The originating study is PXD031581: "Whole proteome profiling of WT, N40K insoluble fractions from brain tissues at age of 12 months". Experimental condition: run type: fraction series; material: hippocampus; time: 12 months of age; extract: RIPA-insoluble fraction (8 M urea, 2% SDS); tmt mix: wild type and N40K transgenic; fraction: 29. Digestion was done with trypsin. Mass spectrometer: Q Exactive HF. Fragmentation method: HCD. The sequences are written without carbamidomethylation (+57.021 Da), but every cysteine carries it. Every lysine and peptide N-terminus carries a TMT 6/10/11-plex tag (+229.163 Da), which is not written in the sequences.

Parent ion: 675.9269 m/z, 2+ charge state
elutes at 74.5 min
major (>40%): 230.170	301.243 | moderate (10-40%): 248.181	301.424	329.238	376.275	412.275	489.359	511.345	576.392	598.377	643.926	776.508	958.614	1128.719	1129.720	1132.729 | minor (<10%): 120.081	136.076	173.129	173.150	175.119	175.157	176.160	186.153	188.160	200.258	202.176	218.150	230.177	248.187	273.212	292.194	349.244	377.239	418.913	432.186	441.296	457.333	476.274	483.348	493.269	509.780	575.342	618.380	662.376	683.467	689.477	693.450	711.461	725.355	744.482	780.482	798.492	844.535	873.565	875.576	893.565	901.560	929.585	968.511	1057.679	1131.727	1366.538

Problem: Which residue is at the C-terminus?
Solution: Lysine [K].

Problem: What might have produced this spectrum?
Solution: {"VM[Oxidation]VSISLK": "firm, 99%"}

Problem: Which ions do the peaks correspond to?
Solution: y(1) (376.28) | y(2) (489.36) | y(3) (576.39) | y(4) (689.48) | y(5) (776.51) | y(6) (875.58) | b(1) (329.24) | b(2) (476.27) | b(3) (575.34) | b(4) (662.38) | y(7)-CH4SO (958.61) | b(2)-CH4SO (412.28) | b(3)-CH4SO (511.35) | b(4)-CH4SO (598.38) | b(5)-CH4SO (711.46) | b(6)-CH4SO (798.49) | a(1) (301.24) | parent-CH4SO++ (643.93) | cleaved tag (230.17)

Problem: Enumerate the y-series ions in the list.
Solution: y1, y2, y3, y4, y5 and y6.

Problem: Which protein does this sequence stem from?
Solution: Actin-related protein 2/3 complex subunit 2 (Arpc2, Q9CVB6), residues 55 to 62.